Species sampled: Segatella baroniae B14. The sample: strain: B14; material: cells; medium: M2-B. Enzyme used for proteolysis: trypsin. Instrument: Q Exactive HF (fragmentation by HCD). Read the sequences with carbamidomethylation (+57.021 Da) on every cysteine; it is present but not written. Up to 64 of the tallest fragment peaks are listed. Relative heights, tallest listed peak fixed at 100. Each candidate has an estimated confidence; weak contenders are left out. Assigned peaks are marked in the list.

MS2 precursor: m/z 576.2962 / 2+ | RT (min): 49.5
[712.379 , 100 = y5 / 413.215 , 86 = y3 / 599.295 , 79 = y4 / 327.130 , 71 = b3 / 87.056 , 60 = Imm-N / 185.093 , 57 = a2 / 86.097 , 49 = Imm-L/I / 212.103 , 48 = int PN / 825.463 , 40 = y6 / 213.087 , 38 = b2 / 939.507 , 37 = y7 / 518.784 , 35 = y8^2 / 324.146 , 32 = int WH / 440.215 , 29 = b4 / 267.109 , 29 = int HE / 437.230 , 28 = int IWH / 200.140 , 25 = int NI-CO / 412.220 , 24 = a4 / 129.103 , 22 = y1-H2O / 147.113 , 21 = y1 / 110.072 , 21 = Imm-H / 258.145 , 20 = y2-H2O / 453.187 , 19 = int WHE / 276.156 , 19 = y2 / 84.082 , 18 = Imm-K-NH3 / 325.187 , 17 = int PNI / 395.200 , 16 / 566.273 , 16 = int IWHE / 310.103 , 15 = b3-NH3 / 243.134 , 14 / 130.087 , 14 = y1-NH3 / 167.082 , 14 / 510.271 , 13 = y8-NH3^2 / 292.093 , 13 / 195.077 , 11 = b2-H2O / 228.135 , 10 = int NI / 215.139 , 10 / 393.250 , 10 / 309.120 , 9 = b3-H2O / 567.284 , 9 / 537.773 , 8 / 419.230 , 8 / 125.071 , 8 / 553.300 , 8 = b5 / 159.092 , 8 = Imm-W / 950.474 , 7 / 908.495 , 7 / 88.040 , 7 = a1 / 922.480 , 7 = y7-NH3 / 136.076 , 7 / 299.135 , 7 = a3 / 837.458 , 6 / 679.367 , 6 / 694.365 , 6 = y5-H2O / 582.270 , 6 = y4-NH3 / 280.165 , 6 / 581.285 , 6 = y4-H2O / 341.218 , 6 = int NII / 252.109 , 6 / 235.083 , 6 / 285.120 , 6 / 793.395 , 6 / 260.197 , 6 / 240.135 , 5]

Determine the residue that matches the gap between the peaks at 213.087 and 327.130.
Between the peaks lies a gap of 114.043, matching asparagine (N), for which the residue mass is 114.043.

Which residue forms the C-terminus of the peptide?
Lysine (K).

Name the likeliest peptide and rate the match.
DPNIIWHEK [0.99]

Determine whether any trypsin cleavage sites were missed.
It has none.